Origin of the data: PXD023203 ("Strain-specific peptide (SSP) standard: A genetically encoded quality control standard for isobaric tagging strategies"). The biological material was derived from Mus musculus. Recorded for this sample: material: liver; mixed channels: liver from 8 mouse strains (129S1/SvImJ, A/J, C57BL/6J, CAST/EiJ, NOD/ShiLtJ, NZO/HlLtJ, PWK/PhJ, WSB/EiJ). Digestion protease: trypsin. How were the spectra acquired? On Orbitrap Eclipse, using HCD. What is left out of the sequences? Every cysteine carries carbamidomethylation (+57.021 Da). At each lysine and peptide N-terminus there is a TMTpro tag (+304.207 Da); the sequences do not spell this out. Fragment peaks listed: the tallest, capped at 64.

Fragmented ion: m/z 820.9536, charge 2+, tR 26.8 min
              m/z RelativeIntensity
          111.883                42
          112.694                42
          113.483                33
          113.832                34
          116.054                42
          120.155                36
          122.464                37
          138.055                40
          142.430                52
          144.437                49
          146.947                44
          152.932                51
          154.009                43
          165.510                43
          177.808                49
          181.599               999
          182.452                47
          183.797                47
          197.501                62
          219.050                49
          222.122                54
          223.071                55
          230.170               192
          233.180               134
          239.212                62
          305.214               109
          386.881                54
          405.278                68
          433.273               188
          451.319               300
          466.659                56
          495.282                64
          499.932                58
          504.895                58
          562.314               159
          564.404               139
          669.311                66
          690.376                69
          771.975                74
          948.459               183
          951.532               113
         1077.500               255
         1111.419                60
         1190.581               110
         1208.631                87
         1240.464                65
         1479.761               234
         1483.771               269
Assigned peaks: [(451.319, "y1+ +K"), (564.404, "y2+ +L"), (951.532, "y5+ +EEE"), (1208.631, "y7+ +EQ"), (433.273, "b1+ +Q"), (562.314, "b2+ +E"), (690.376, "b3+ +Q"), (948.459, "b5+ +EE"), (1077.500, "b6+ +E"), (1190.581, "b7+ +L"), (405.278, "a1+"), (305.214, "cleaved tag")]
Proposed peptides:
1. QEQEEELK [0.99]
Modified residues: only the fixed ones
Molecular formula: C58[13C]14H119N13[15N]4O25
Calculated mass: 1639.8914 Da
Precursor mass error: +0.8 ppm
Share of listed intensity explained: 34%
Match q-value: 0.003
Taxon: Mus musculus
Precursor neutral mass: 1639.893 Da
Order taken from the database: none